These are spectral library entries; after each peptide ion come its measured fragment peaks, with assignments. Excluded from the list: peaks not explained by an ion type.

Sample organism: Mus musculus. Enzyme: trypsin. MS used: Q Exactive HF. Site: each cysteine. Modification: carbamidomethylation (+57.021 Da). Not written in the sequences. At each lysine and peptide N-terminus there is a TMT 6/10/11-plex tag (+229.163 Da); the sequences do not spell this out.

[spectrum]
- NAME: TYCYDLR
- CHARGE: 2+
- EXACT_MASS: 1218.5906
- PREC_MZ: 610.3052
|m/z|INTENSITY %|annotation|
|---:|---:|---:|
|112.0874|5|Imm-R-NH3|
|133.0433|5|Imm-C(cam)|
|136.0759|20|Imm-Y|
|157.1089|1|y1-H2O|
|158.0927|14|y1-NH3|
|175.1192|48|y1|
|230.1705|36|intact tag|
|271.1771|12|y2-NH3|
|288.2034|100|y2|
|296.1066|3|internal YC-CO|
|303.2233|7|a1|
|324.1012|7|internal YC|
|331.2181|15|b1|
|439.1295|7|internal CYD|
|466.2870|4|a2|
|494.2819|13|b2|
|566.2926|1|y4|
|602.1915|1|internal YCYD|
|626.3181|8|a3|
|654.3130|16|b3|
|789.3821|5|a4|
|817.3775|5|b4|
|889.3865|3|y6|
|932.4036|22|b5|
Confidence: almost certain

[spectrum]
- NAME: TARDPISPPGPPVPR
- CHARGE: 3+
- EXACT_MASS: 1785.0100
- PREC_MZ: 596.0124
|m/z|INTENSITY %|annotation|
|---:|---:|---:|
|112.0874|12|Imm-R-NH3|
|155.0817|17|internal PG|
|158.0927|13|y1-NH3|
|175.1192|45|y1|
|185.0925|9|internal SP|
|230.1705|100|intact tag|
|252.1345|20|internal PPG|
|255.1454|26|y2-NH3|
|272.1719|18|y2|
|279.6819|19|b3^2|
|283.1769|16|y5^2|
|294.1817|10|internal PPV|
|331.2182|11|b1|
|337.1952|63|b4^2|
|360.2139|10|y7^2|
|402.2556|11|b2|
|408.7404|15|y8^2|
|448.2553|11|internal PGPPV|
|468.2942|15|y4|
|476.7751|17|b7-H2O^2|
|485.7797|15|b7^2|
|541.3309|10|b3-NH3|
|565.3472|15|y5|
|611.3441|65|b10^2|
|622.3674|29|y6|
|656.3575|64|b4-NH3|
|659.8701|9|b11^2|
|660.3726|10|b11^2+i|
|673.3827|11|b4|
|719.4210|64|y7|
|753.4088|9|b5-NH3|
|799.4503|8|y8-NH3|
|816.4731|40|y8|
|903.5054|21|y9|
|952.5424|10|b7-H2O|
|1113.6432|37|y11|
Confidence: almost certain

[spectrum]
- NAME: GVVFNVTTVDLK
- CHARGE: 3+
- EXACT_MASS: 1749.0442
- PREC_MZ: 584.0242
|m/z|INTENSITY %|annotation|
|---:|---:|---:|
|120.0813|87|Imm-F|
|173.1287|16|internal VT-CO|
|201.1238|10|internal VT|
|230.1707|100|intact tag|
|262.1194|13|internal FN|
|287.1920|10|b1|
|358.2657|15|a2|
|376.2765|72|y1|
|386.2607|49|b2|
|457.3346|11|a3|
|485.3294|87|b3|
|489.3607|60|y2|
|604.3889|49|y3|
|632.3984|59|b4|
|703.4564|13|y4|
|718.4464|13|a5|
|746.4418|89|b5|
|804.5051|10|y5|
|845.5103|9|b6|
|905.5539|5|y6|
Confidence: almost certain

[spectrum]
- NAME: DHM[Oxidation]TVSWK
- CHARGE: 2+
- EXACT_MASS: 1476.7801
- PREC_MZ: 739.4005
|m/z|INTENSITY %|annotation|
|---:|---:|---:|
|110.0718|19|Imm-H|
|230.1704|100|intact tag|
|317.2025|12|a1|
|345.1973|67|b1|
|376.2761|46|y1|
|454.2613|61|a2|
|482.2567|28|b2|
|562.3558|26|y2|
|565.2947|15|b3-CH4SO|
|649.3882|40|y3|
|666.3410|16|b4-CH4SO|
|707.3994|44|prec-CH4SO^2|
|748.4577|30|y4|
|765.4108|14|b5-CH4SO|
|849.5057|18|y5|
|852.4421|8|b6-CH4SO|
|932.5425|18|y6-CH4SO|
|1069.6028|11|y7-CH4SO|
Confidence: almost certain

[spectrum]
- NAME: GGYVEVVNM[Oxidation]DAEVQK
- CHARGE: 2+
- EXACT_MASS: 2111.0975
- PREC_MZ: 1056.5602
|m/z|INTENSITY %|annotation|
|---:|---:|---:|
|102.0556|2|Imm-E|
|136.0760|6|Imm-Y|
|230.1704|100|intact tag|
|259.1977|3|a1|
|287.1914|9|b1|
|316.2190|3|a2|
|344.2133|15|b2|
|376.2761|37|y1|
|479.2824|30|a3|
|486.3241|2|y2-H2O|
|487.3093|7|y2-NH3|
|504.3342|24|y2|
|507.2770|38|b3|
|578.3501|14|a4|
|603.4043|16|y3|
|606.3461|29|b4|
|707.3931|16|a5|
|732.4488|7|y4|
|735.3885|76|b5|
|803.4850|21|y5|
|806.4623|13|a6|
|834.4568|37|b6|
|905.5288|5|a7|
|918.5099|8|y6|
|933.5282|20|b7|
|1001.5471|5|y7-CH4SO|
|1002.5498|5|y7-CH4SO+i|
|1024.5586|10|prec-CH4SO^2|
|1047.5674|8|b8|
|1115.5897|9|y8-CH4SO|
|1214.6572|9|y9-CH4SO|
|1245.6285|9|b10-CH4SO|
|1445.7051|4|b12-CH4SO|
|1446.7159|4|b12-CH4SO+i|
Confidence: almost certain